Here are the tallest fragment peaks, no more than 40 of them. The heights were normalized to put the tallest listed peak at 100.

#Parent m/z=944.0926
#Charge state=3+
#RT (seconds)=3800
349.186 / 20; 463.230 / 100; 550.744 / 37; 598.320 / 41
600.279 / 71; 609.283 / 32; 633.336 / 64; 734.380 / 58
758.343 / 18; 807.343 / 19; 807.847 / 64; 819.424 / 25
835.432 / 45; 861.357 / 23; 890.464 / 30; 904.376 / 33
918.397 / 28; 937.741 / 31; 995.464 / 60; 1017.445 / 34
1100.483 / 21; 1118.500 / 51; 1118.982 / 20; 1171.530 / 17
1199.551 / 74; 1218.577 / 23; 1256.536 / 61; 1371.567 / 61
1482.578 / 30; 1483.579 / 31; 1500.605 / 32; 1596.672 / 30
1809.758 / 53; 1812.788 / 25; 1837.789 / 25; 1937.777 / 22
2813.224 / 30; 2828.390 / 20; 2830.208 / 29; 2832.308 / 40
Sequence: IVQEQC[Carbamidomethyl]C[Carbamidomethyl]VTVLEDNM[Oxidation]C[Carbamidomethyl]TTGINMAK (99%)
Modifications: carbamidomethylation on C6, carbamidomethylation on C7, oxidation on M15 and carbamidomethylation on C16
Chemical formula: C113H192N32O42S5
Theoretical neutral mass: 2829.2475 Da
Explained intensity: 57%
Bonds covered: 15 of 23
Residues whose order the peaks leave open: I1-Q5, N14-M15, G19-I20, M22-K24
Identified fragments:
mz,ion
349.186,y3
463.230,y4
598.320,b5
633.336,y6
734.380,y7
758.343,b6
807.343,y14 2+
835.432,y8
918.397,b7
995.464,y9
1017.445,b8
1100.483,b9-H2O
1118.500,b9
1199.551,b10-H2O
1256.536,y11
1371.567,y12
1482.578,y13-H2O
1483.579,y13-NH3
1500.605,y13
1596.672,y14-NH3

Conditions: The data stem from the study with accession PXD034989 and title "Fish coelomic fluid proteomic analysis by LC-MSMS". Digested with trypsin. The spectra were recorded on timsTOF Pro.